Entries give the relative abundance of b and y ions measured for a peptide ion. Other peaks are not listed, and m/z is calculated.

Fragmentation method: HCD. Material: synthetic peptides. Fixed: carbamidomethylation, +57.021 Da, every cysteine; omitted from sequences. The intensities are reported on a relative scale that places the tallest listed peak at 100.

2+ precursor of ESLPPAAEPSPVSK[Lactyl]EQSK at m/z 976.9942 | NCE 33
147.113	6	y1
217.082	5	b2
234.145	7	y2
362.203	4	y3
491.246	5	y4
691.362	3	y5
763.888	6	y14++
778.394	14	y6
795.388	4	b8
812.415	100	y15++
974.515	15	y8
1061.547	3	y9
1158.600	52	y10
1287.643	8	y11
1358.680	8	y12
1429.717	5	y13
1526.770	14	y14
1623.822	5	y15

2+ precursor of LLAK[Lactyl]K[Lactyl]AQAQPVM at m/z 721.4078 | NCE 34
150.058	14	y1
227.175	23	b2
249.127	26	y2
298.213	5	b3
346.180	100	y3
385.245	31	b6++
449.274	16	b7++
484.792	15	b8++
498.329	26	b4
597.348	2	b10++
698.445	36	b5
769.482	32	b6
897.540	27	b7
968.578	24	b8
1096.636	17	b9

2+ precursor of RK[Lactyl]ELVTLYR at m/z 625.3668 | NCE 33
175.119	100	y1
338.182	7	y2
400.237	4	b6++
486.267	12	b3
538.311	4	b8++
552.314	5	y4
599.351	9	b4
651.382	6	y5
698.420	21	b5
764.466	17	y6
799.467	32	b6
893.509	18	y7
912.551	36	b7
1075.615	28	b8
1093.625	27	y8

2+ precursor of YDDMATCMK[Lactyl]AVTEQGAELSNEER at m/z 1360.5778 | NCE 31
175.119	16	y1
279.098	3	b2
304.162	8	y2
394.124	9	b3
433.204	6	y3
525.165	2	b4
547.247	12	y4
596.202	2	b5
634.279	35	y5
679.775	1	b11++
697.250	6	b6
747.363	23	y6
876.406	8	y7
947.443	3	y8
1004.464	24	y9
1132.523	14	y10
1259.474	1	b10
1261.566	5	y11
1362.613	100	y12
1461.682	9	y13
1532.719	11	y14
1732.835	4	y15
1863.875	1	y16

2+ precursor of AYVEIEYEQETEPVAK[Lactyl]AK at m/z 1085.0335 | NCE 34
147.113	20	y1
218.150	18	y2
235.108	73	b2
334.176	37	b3
418.266	28	y3
463.219	45	b4
489.303	53	y4
576.303	8	b5
685.424	100	y6
705.345	7	b6
814.467	13	y7
915.515	33	y8
1044.557	14	y9
1172.616	17	y10
1301.658	17	y11
1464.722	14	y12
1593.764	12	y13
1706.848	7	y14

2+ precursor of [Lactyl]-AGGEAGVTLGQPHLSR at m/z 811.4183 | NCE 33
144.066	4	b1
175.119	10	y1
201.087	20	b2
258.108	52	b3
262.151	12	y2
375.235	8	y3
387.151	61	b4
454.259	2	y8++
458.188	48	b5
504.783	4	y9++
512.294	6	y4
515.210	47	b6
554.317	1	y10++
582.828	2	y11++
609.347	67	y5
614.278	8	b7
618.346	2	y12++
711.378	1	y14++
715.326	6	b8
737.405	8	y6
739.889	1	y15++
794.427	64	y7
907.511	35	y8
1008.559	100	y9
1107.627	17	y10
1164.648	59	y11
1235.686	29	y12
1247.601	2	b13
1360.686	1	b14
1364.728	4	y13
1421.750	1	y14
1447.718	1	b15
1478.771	1	y15

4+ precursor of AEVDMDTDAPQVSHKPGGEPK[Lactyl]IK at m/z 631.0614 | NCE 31
147.113	69	y1
201.087	100	b2
260.197	11	y2
300.155	9	b3
415.182	17	b4
449.256	18	y8++
450.258	7	y12+++
460.313	1	y3
513.303	21	y9++
525.295	17	y14+++
542.247	3	b15+++
546.223	1	b5
548.974	2	y15+++
557.366	18	y4
581.833	2	y10++
620.999	2	y17+++
625.349	19	y11++
659.341	3	y18+++
661.250	3	b6
674.883	10	y12++
703.021	1	y19+++
738.912	3	y13++
741.363	11	y20+++
774.386	12	y21+++
787.438	54	y14++
800.451	3	y7
822.957	33	y15++
877.324	2	b8
880.471	9	y16++
889.904	2	b17++
897.504	29	y8
918.415	1	b18++
930.994	25	y17++
988.508	30	y18++
1025.599	2	y9
1054.028	5	y19++
1111.542	8	y20++
1162.658	2	y10
1173.473	1	b11
1249.690	4	y11
1476.817	1	y13

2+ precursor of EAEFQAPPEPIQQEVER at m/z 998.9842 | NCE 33
175.119	4	y1
201.087	7	b2
304.162	1	y2
330.130	8	b3
403.230	3	y3
477.198	2	b4
499.767	4	y8++
532.273	2	y4
605.257	2	b5
612.815	4	y10++
660.331	2	y5
661.341	43	y11++
676.294	4	b6
788.390	4	y6
901.474	2	y7
998.527	59	y8
1127.569	3	y9
1224.622	15	y10
1321.675	100	y11
1392.712	17	y12
1520.770	2	y13